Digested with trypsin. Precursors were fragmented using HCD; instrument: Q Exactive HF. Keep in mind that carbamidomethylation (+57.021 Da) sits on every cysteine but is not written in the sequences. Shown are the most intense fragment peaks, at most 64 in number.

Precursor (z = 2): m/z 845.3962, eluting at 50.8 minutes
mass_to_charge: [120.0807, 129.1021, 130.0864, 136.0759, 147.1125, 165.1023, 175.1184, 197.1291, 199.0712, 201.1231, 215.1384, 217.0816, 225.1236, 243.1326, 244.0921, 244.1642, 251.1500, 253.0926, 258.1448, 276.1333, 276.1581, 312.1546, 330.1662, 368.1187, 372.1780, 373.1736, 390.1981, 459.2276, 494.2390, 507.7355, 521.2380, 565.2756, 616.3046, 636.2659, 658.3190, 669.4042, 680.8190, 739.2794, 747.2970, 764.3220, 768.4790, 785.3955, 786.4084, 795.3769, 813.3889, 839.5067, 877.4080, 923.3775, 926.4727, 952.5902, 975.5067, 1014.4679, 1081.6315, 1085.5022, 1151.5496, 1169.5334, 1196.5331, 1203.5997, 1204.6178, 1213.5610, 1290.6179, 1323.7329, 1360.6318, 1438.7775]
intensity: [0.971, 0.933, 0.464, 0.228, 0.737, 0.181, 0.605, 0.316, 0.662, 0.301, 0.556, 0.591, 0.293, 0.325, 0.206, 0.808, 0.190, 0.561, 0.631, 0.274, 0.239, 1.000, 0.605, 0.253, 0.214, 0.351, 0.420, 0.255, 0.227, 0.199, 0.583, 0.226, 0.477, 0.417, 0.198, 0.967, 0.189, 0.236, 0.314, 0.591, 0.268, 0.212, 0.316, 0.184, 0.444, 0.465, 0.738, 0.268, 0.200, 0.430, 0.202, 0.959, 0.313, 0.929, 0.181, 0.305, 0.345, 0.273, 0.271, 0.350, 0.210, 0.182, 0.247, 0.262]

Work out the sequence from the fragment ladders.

A neutral mass of 1688.778 Da follows from the precursor at m/z 845.3962 with charge 2+.

y ladder, read from the C-terminal end, beginning with water plus a proton (19.018):
y1 147.1125: +128.0947 = K
y2 276.1581: +129.0456 = E
y3 390.1981: +114.0400 = N
y4 521.2380: +131.0399 = M
y5 636.2659: +115.0279 = D
y6 764.3220: +128.0561 = Q
y7 877.4080: +113.0860 = L/I
y8 1014.4679: +137.0599 = H
y9 1085.5022: +71.0343 = A
y10 1213.5610: +128.0588 = Q
y11 1360.6318: +147.0708 = F
What is left from the last y ion to MH+: 329.15 = a stretch that the mass alone does not identify

Take a proton (1.007) as the start and read the b series from the N-terminus:
b2 217.0816: +216.0743 = maybe D + T, or E + S; order not shown
b3 330.1662: +113.0846 = L/I
b? 813.3889: +483.2227 = a stretch that the mass alone does not identify
b? 926.4727: +113.0838 = L/I

Together the steps give (216.0743 Da)LFQAHLQDMNEK, with each open stretch written as its mass. Any L could be I.

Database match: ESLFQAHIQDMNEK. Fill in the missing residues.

The gap of 216.0743 is ES, calculated 216.075.
Calculated mass 1688.783 Da; observed 1688.778 Da.

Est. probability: 99%
Identified fragments: y1 +K 147.1125; y2 +E 276.1581; y3 +N 390.1981; y4 +M 521.2380; y5 +D 636.2659; y6 +Q 764.3220; y7 +I 877.4080; y8 +H 1014.4679; y8++ 507.7355; y9 +A 1085.5022; y10 +Q 1213.5610; y11 +F 1360.6318; y11++ 680.8190; b2 +ES 217.0816; b3 +L 330.1662; b7 813.3889; b8 +I 926.4727; y1-H2O 129.1021; y1-NH3 130.0864; y2-H2O 258.1448; y3-NH3 373.1736; y6-NH3 747.2970; y10-NH3 1196.5331; b2-H2O 199.0712; b3-H2O 312.1546; b4-H2O 459.2276; b6-H2O 658.3190; b7-H2O 795.3769; b10-H2O 1151.5496; a7 785.3955; int. SL 201.1231; int. QD 244.0921; int. HI 251.1500; int. FQ 276.1333; int. HIQD 494.2390; F immonium 120.0807
Probable second peptide in the scan: DHDNQEIAVPVANLR/2 at m/z 845.93, with y1 175.1184; b2 253.0926; b3 368.1187; y6 669.4042; y8 839.5067; y9 952.5902; y10 1081.6315; y12 1323.7329